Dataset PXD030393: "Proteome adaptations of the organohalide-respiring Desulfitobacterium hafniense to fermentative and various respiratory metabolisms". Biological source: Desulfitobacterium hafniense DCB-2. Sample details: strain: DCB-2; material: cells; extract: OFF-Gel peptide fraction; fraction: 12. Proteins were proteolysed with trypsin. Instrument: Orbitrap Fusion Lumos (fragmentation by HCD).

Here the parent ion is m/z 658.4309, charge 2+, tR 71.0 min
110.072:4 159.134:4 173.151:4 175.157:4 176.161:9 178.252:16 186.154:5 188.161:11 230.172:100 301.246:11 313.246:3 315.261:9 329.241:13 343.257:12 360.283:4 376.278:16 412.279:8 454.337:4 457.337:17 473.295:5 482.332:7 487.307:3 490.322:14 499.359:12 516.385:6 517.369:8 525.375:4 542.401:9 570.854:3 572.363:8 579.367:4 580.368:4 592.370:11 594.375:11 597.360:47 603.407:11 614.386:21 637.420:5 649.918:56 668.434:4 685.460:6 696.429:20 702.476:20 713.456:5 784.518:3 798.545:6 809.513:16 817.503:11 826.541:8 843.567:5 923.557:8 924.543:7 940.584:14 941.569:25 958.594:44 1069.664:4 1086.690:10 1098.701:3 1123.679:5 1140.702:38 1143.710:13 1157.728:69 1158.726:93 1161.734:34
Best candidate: [TMT6plex]-LRDVINK[TMT6plex]
Conf.: 0.99
PTMs: a TMT 6/10/11-plex tag on the N-terminus and a TMT 6/10/11-plex tag on K7; Precursor error: +6.3 ppm; Backbone bonds with an ion: 6 of 6; From protein: Radical SAM domain protein (Dhaf_4341, B8FUS6); Position in protein: 382-388; Organism: Desulfitobacterium hafniense; Measured neutral mass: 1314.847 Da; Order taken from the database: none
Fragment ions:
110.072 4 unknown
159.134 4 unknown
173.151 4 unknown
175.157 4 unknown
176.161 9 unknown
178.252 16 unknown
186.154 5 unknown
188.161 11 unknown
230.172 100 tag ion
301.246 11 unknown
313.246 3 unknown
315.261 9 a1
329.241 13 unknown
343.257 12 b1
360.283 4 unknown
376.278 16 y1
412.279 8 unknown
454.337 4 unknown
457.337 17 unknown
473.295 5 y2-17
482.332 7 b2-17
487.307 3 y6^2+
490.322 14 y2
499.359 12 b2
516.385 6 unknown
517.369 8 unknown
525.375 4 unknown
542.401 9 unknown
570.854 3 unknown
572.363 8 unknown
579.367 4 unknown
580.368 4 unknown
592.370 11 unknown
594.375 11 unknown
597.360 47 b3-17
603.407 11 y3
614.386 21 b3
637.420 5 unknown
649.918 56 prec-17^2+
668.434 4 unknown
685.460 6 a4
696.429 20 b4-17
702.476 20 y4
713.456 5 b4
784.518 3 unknown
798.545 6 a5
809.513 16 b5-17
817.503 11 y5
826.541 8 b5
843.567 5 unknown
923.557 8 b6-17
924.543 7 unknown
940.584 14 b6
941.569 25 unknown
958.594 44 unknown
1069.664 4 unknown
1086.690 10 unknown
1098.701 3 unknown
1123.679 5 unknown
1140.702 38 unknown
1143.710 13 unknown
1157.728 69 unknown
1158.726 93 unknown
1161.734 34 unknown